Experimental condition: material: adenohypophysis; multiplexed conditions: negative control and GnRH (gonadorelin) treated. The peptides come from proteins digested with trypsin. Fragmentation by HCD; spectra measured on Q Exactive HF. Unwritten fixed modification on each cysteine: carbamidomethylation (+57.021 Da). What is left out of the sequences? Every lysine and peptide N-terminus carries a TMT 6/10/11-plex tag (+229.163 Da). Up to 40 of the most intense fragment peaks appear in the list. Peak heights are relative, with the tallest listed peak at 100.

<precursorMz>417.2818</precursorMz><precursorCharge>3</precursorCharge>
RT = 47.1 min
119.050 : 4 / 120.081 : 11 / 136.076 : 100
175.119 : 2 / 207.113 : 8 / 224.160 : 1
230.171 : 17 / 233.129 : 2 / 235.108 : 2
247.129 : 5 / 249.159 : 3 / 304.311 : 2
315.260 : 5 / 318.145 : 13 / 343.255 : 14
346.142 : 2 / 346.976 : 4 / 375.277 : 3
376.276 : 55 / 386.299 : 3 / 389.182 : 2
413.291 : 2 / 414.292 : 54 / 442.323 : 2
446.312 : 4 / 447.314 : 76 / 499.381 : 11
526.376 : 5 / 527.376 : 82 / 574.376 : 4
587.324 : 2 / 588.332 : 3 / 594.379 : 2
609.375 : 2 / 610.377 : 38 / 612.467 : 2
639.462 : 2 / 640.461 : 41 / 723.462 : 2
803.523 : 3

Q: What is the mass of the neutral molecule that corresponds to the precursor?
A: It comes to 1248.824 Da, via (m/z − 1.00728) × 3.

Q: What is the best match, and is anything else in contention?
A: LAILYAK, near certain, 99%

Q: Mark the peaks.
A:
376.276 y1
447.314 y2
224.160 y2++
610.377 y3
723.462 y4
343.255 b1
414.292 b2
527.376 b3
640.461 b4
803.523 b5
315.260 a1
386.299 a2
499.381 a3
612.467 a4
207.113 YA-CO internal
235.108 YA internal
136.076 immonium Y
230.171 cleaved tag

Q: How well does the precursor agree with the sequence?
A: The calculated value is m/z 417.2810, and the resulting error is +1.9 ppm.

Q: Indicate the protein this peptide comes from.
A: Hsc70-interacting protein (St13, P50503), residues 146 to 152 (other genes whose proteins hold it: 1).

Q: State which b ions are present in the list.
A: b1, b2, b3, b4 and b5.

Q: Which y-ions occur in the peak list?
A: y1, y2, y3 and y4.